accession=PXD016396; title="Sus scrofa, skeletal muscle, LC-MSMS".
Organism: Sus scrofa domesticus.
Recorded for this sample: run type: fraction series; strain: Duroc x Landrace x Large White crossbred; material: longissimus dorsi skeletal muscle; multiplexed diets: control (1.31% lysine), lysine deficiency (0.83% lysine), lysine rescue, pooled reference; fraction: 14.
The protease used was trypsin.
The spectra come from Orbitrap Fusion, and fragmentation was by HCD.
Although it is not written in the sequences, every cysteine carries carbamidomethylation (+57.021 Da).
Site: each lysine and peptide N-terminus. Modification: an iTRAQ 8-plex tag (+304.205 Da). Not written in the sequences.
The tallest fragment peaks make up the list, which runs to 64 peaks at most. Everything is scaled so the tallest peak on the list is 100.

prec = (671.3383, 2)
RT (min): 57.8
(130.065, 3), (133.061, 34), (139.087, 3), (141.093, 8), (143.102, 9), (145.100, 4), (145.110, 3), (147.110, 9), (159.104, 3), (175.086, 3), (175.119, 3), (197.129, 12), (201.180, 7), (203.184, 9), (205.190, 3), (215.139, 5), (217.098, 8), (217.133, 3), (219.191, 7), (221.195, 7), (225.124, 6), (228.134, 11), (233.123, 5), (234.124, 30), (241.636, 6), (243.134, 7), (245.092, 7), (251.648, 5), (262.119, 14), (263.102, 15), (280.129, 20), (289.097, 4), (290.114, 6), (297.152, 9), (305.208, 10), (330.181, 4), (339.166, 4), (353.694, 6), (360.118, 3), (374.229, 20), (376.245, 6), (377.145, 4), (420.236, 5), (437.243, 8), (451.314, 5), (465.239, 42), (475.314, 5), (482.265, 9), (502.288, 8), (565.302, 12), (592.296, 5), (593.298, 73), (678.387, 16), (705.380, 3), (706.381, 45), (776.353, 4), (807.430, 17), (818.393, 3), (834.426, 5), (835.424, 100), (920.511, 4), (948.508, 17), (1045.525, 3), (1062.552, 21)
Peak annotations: 133.061 is y_1, 215.139 is internal-LE-CO, 225.124 is internal-LE-H2O, 228.134 is internal-IN, 243.134 is internal-LE, 262.119 is y_2-H2O, 263.102 is y_2-NH3, 280.129 is y_2, 377.145 is y_3-NH3, 437.243 is a_1, 465.239 is b_1, 565.302 is a_2, 593.298 is b_2, 678.387 is a_3, 706.381 is b_3, 807.430 is a_4, 818.393 is b_4-NH3, 835.424 is b_4, 920.511 is a_5, 948.508 is b_5, 1045.525 is b_6-NH3, 1062.552 is b_6
Rank 1: CQLEINFN
Estimated confidence: 99%
Alternative assignments: none found
Modified residues: only the fixed ones
Theoretical neutral mass: 1340.6701 Da
Error: -6.0 ppm
Matched intensity: 63%
Bond coverage: 7 of 7
From protein: Actinin, alpha 4 (ACTN4, A0A0B8S0C5)
Neutral mass: 1340.662 Da
Residues whose order the peaks leave open: none